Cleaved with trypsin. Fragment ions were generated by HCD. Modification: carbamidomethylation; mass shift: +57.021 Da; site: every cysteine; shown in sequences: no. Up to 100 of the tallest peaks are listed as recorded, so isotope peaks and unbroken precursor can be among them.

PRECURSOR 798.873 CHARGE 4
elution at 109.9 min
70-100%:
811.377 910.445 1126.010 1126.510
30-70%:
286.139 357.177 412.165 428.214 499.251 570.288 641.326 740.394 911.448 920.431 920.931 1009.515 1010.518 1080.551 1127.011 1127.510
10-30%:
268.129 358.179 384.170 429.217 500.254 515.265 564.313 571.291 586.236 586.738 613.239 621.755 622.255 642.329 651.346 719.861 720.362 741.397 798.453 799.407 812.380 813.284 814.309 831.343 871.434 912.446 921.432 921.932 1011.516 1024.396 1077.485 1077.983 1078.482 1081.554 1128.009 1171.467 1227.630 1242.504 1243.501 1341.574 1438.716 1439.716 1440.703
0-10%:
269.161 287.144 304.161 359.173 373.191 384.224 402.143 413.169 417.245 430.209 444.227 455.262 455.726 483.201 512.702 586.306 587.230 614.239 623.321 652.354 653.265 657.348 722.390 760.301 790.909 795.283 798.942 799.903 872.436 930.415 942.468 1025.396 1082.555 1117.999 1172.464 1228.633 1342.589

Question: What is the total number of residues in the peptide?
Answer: 31 residues in total.

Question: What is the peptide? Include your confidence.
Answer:
1) [Acetyl]-ATAAAAAAVMAPPGCPGSCPNFAVVCSFLER 99%

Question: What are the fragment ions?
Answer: 304.16 -> y2; 417.25 -> y3; 564.31 -> y4; 651.35 -> y5; 811.38 -> y6; 910.45 -> y7; 455.73 -> y7 2+; 1009.52 -> y8; 1080.55 -> y9; 1227.63 -> y10; 1438.72 -> y12; 719.86 -> y12 2+; 920.43 -> y16 2+; 1077.49 -> y19 2+; 1126.01 -> y20 2+; 286.14 -> b3; 357.18 -> b4; 428.21 -> b5; 499.25 -> b6; 570.29 -> b7; 641.33 -> b8; 740.39 -> b9; 871.43 -> b10; 942.47 -> b11; 268.13 -> b3-H2O; 623.32 -> b8-H2O; 722.39 -> b9-H2O; 359.17 -> int. PNF; 373.19 -> int. AAVM; 402.14 -> int. CPGS; 412.17 -> int. PPGC; 430.21 -> int. PNFA; 613.24 -> int. PGSCPN; 287.14 -> b3 M+1; 358.18 -> b4 M+1; 413.17 -> int. PPGC M+1; 429.22 -> b5 M+1; 500.25 -> b6 M+1; 571.29 -> b7 M+1; 614.24 -> int. PGSCPN M+1; 642.33 -> b8 M+1; 652.35 -> y5 M+1; 720.36 -> y12 2+ M+1; 741.40 -> b9 M+1; 812.38 -> y6 M+1; 872.44 -> b10 M+1; 911.45 -> y7 M+1; 912.45 -> y7 M+2; 920.93 -> y16 2+ M+1; 921.43 -> y16 2+ M+2; 921.93 -> y16 2+ M+3; 1010.52 -> y8 M+1; 1011.52 -> y8 M+2; 1077.98 -> y19 2+ M+1; 1078.48 -> y19 2+ M+2; 1081.55 -> y9 M+1; 1082.56 -> y9 M+2; 1126.51 -> y20 2+ M+1; 1127.01 -> y20 2+ M+2; 1127.51 -> y20 2+ M+3; 1228.63 -> y10 M+1; 1439.72 -> y12 M+1

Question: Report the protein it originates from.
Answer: Remodeling and spacing factor 1 (RSF1, Q96T23), residues 2 to 32.